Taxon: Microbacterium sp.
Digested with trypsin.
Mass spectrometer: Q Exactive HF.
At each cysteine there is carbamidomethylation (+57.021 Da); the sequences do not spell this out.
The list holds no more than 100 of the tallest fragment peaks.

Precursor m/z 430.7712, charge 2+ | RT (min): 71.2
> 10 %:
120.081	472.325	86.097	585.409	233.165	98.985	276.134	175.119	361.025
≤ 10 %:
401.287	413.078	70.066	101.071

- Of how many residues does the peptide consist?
  8 residues long.

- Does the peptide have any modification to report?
  None.

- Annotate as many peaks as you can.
  175.119 = y(1) +R, 401.287 = y(3) +LL, 472.325 = y(4) +A, 585.409 = y(5) +I, 276.134 = b(3) +AGF, 101.071 = a(2), 86.097 = immonium L/I, 120.081 = immonium F

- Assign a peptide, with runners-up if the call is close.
  AGFIALLR (98%)

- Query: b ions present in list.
  b3.